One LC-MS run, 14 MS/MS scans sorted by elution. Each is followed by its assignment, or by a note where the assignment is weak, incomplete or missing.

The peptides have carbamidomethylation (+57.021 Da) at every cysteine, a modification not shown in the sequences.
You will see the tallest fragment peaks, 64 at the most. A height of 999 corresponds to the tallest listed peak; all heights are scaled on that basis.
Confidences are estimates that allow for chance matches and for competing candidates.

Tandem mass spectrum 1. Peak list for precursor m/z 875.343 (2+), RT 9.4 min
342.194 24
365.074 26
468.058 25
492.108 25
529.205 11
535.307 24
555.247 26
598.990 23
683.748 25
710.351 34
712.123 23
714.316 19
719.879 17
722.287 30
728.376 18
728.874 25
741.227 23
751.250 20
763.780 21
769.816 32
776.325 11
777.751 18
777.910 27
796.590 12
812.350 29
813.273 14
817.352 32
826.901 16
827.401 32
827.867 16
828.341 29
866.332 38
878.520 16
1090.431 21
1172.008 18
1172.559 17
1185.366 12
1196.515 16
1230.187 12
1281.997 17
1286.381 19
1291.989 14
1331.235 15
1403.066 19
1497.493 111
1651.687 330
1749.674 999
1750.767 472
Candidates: unidentified

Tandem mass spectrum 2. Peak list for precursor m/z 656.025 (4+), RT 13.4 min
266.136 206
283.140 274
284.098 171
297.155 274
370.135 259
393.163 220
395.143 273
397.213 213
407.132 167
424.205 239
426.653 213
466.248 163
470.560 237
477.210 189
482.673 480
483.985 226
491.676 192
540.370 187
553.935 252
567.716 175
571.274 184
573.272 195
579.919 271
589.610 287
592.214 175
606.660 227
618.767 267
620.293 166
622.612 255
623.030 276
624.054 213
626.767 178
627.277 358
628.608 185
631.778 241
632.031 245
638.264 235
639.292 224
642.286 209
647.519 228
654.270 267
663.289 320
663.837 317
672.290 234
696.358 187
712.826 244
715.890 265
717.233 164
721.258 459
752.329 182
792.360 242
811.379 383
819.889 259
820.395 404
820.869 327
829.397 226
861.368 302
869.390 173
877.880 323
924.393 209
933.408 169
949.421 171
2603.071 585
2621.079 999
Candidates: not identified

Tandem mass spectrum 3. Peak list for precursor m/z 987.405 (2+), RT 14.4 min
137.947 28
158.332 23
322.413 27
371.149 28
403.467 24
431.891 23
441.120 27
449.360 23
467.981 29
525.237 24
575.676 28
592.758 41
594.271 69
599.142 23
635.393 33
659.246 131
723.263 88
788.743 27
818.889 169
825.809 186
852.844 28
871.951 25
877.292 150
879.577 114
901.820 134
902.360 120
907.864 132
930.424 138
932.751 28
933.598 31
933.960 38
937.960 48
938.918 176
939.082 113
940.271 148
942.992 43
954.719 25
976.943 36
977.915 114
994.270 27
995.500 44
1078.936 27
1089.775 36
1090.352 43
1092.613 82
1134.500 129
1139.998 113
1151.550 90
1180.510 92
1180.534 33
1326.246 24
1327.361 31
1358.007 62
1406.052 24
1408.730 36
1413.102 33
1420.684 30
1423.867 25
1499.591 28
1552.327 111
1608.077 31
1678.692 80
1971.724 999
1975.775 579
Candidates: no reliable match

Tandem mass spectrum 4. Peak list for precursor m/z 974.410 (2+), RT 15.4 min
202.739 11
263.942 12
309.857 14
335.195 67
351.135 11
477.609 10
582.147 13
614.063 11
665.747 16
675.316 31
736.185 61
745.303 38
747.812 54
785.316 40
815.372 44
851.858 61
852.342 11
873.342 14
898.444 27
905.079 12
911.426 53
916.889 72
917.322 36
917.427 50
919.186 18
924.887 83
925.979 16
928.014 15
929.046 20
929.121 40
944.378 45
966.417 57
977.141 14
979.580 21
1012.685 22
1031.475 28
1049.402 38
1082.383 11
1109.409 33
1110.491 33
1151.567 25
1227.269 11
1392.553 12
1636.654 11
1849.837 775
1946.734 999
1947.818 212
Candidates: not identified

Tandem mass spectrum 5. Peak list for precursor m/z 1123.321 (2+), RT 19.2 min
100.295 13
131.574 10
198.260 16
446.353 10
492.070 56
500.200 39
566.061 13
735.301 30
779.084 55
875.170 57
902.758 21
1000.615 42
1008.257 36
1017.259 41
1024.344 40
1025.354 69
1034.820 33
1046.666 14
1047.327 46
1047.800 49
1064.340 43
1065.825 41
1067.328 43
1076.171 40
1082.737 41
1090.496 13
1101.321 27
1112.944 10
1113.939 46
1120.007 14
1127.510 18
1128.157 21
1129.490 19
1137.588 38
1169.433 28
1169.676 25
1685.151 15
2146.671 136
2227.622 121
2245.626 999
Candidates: not identified

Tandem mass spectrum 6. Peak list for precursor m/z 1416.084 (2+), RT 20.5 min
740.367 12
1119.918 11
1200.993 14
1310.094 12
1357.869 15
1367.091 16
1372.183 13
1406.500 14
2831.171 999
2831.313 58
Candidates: unidentified

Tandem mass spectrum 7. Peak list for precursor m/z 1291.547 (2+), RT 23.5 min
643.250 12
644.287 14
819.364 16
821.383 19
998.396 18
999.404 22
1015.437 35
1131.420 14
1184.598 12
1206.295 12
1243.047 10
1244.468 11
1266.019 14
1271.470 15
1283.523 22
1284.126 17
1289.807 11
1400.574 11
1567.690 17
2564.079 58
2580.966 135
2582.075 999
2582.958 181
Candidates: not identified

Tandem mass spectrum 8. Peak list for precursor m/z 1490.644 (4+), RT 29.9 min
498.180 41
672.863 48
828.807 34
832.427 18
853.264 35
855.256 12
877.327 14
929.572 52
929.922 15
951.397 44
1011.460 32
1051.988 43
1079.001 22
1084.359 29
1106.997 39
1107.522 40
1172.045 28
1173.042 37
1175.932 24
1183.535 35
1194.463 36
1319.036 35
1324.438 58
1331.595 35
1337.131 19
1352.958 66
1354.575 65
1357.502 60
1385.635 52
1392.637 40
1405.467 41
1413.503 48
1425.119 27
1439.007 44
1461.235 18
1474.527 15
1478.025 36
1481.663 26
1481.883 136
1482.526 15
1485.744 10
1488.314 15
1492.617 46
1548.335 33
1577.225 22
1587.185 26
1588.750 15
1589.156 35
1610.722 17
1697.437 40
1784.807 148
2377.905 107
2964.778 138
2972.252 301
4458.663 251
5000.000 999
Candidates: unassigned

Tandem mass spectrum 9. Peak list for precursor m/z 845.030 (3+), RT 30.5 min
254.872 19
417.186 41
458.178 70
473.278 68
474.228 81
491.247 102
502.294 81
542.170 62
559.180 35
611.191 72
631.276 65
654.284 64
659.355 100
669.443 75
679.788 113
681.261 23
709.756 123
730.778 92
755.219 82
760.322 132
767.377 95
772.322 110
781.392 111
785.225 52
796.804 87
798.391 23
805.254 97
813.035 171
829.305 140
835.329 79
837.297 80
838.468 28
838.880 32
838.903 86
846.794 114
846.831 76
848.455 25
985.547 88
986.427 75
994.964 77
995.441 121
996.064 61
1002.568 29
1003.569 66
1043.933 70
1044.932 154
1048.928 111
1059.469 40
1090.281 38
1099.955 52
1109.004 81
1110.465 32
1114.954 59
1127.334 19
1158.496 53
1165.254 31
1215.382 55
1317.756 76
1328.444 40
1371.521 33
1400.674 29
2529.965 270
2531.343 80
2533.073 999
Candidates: unassigned

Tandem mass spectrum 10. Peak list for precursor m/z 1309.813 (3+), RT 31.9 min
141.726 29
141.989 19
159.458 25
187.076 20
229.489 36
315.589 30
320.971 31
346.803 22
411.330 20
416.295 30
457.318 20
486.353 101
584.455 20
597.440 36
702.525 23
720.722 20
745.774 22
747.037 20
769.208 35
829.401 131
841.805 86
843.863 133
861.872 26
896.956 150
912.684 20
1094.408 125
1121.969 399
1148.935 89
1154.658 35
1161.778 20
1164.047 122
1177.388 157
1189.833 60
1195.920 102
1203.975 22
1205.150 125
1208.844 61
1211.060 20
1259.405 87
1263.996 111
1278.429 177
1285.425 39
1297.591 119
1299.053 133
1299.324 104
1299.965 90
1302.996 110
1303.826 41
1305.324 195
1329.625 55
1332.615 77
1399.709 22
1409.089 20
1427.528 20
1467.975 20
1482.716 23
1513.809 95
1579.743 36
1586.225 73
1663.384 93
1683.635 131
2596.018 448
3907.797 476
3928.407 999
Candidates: none found

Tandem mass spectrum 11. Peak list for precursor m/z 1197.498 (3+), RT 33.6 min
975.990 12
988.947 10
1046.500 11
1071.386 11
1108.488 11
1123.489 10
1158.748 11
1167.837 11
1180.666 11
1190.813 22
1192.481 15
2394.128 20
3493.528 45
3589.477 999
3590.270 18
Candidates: unidentified

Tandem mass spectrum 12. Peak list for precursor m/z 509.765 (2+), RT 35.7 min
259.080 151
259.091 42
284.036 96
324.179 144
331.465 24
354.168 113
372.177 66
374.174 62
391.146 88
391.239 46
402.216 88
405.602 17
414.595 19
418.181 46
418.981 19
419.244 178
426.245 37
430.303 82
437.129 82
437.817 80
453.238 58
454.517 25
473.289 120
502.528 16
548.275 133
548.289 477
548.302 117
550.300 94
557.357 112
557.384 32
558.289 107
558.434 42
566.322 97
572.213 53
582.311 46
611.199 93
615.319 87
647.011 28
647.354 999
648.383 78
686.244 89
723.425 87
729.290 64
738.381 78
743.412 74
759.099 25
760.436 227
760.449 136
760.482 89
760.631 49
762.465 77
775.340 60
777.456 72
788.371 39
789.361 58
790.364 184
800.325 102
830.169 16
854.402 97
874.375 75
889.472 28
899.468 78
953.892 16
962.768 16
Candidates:
1. EEIVELMR | fairly confident
Calculated monoisotopic mass: 1017.5165 Da
Bond coverage: 5 of 7
Fragment ions:
259.080 151 ?
259.091 42 b2
284.036 96 ?
324.179 144 y5 2+
331.465 24 ?
354.168 113 b3-H2O
372.177 66 b3
374.174 62 int. ELM
391.146 88 ?
391.239 46 ?
402.216 88 y3-NH3
405.602 17 ?
414.595 19 ?
418.181 46 ?
418.981 19 ?
419.244 178 y3
426.245 37 ?
430.303 82 ?
437.129 82 ?
437.817 80 ?
453.238 58 b4-H2O
454.517 25 ?
473.289 120 ?
502.528 16 ?
548.275 133 ?
548.289 477 y4
548.302 117 ?
550.300 94 ?
557.357 112 ?
557.384 32 ?
558.289 107 ?
558.434 42 ?
566.322 97 ?
572.213 53 ?
582.311 46 ?
611.199 93 ?
615.319 87 ?
647.011 28 ?
647.354 999 y5
648.383 78 ?
686.244 89 ?
723.425 87 ?
729.290 64 ?
738.381 78 ?
743.412 74 y6-NH3
759.099 25 ?
760.436 227 y6
760.449 136 ?
760.482 89 ?
760.631 49 ?
762.465 77 ?
775.340 60 ?
777.456 72 ?
788.371 39 ?
789.361 58 ?
790.364 184 ?
800.325 102 ?
830.169 16 ?
854.402 97 ?
874.375 75 ?
889.472 28 y7
899.468 78 ?
953.892 16 ?
962.768 16 ?

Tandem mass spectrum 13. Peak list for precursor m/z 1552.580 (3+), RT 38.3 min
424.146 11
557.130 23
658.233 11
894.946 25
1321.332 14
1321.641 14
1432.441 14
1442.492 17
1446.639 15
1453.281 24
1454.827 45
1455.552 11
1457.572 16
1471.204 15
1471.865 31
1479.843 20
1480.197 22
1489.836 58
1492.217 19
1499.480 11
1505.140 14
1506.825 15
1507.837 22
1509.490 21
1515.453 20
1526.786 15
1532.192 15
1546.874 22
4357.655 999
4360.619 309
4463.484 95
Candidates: not identified

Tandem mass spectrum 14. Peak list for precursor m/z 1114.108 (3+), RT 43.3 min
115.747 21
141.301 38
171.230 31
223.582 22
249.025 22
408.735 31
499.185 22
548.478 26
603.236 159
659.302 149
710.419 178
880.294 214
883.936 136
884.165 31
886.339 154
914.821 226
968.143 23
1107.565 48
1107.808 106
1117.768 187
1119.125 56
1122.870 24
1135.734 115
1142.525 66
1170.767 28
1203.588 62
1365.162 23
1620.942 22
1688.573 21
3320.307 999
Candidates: no peptide assigned

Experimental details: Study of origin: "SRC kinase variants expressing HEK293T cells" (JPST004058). Sample source (organism): Homo sapiens. The sample: strain: HEK293T; material: cell lysate; extract: TiO2 phosphopeptide enrichment. The digest was prepared with trypsin.